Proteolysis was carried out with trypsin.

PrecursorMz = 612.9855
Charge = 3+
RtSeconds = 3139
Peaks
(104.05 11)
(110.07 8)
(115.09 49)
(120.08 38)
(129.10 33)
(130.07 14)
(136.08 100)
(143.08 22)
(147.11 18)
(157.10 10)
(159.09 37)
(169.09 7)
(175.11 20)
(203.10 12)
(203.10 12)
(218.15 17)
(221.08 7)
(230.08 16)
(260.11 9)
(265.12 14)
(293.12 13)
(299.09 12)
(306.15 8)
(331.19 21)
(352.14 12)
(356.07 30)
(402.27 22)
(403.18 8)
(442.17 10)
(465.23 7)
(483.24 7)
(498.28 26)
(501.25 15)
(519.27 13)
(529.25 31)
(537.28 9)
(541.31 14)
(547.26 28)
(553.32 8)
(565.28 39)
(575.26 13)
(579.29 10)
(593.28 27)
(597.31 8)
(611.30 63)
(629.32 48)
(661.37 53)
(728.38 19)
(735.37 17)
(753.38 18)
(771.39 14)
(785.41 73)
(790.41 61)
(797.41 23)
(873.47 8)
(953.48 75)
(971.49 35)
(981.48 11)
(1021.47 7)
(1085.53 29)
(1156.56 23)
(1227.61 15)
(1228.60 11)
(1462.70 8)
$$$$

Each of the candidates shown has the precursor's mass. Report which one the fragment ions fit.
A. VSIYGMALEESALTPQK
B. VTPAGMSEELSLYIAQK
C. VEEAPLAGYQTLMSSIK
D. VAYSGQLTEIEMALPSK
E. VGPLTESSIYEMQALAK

Answer: E, VGPLTESSIYEMQALAK. Count the b and y ions that match: 2 for A, 2 for B, 1 for C, 1 for D and 9 for E.

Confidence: 99%
Assigned peaks: imm. Y at 136.08, y8 at 953.48, y7 at 790.41, y6 at 661.37, a2 at 129.10, y4 at 402.27, y6(2+) at 331.19, b8-18 at 753.38, y1 at 147.11, y2 at 218.15, b8 at 771.39, imm. M at 104.05, b2 at 157.10
Apparently also in the isolation window: AANDSFAANWGVMVSHR, charge 3, m/z 611.62; its peaks: b2 at 143.08, y4 at 498.28, y5 at 629.32, y6 at 728.38, y7 at 785.41, y8 at 971.49, y9 at 1085.53, y10 at 1156.56, y11 at 1227.61